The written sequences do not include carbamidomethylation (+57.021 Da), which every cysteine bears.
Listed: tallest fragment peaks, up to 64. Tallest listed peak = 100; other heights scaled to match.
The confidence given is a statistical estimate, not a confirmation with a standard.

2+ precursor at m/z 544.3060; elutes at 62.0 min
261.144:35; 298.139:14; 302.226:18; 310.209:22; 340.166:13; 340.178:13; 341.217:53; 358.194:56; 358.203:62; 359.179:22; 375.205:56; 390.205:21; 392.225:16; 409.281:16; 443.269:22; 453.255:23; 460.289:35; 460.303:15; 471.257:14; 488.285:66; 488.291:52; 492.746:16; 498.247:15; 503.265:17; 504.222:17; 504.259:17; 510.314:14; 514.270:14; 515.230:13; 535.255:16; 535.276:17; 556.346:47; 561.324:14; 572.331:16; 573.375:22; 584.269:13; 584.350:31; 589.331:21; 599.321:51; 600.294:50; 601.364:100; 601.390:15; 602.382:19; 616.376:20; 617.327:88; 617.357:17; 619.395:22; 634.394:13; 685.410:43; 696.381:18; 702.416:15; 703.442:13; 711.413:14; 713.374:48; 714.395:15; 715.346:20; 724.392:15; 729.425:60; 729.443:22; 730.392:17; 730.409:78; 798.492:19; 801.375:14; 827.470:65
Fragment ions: y2 (261.144), y3 (358.194), b3 (341.217), b4 (488.285), b5 (601.364), b6 (730.409), b7 (827.470), b4-17 (471.257), b5-17 (584.350), b6-17 (713.374), a4 (460.289), a5 (573.375), a6 (702.416)
ID: ILNFLQ[Deamidated]PIE - high; or ILNFLQPIE isolated at M+1 - very low
Deamidation and a 13C precursor both add about 1 Da.
Mods: deamidation on Q6; Formula: C52H82N10O15; Share of listed intensity explained: 34%; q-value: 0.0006; Species: Chryseobacterium nematophagum

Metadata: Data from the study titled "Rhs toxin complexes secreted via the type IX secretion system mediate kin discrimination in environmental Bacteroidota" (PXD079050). Sample species: Chryseobacterium nematophagum. Recorded for this sample: material: culture supernatant (secreted proteins); genotype: wild type; time: overnight culture; extract: TCA precipitation. Protein cleavage by trypsin. Instrument | timsTOF HT.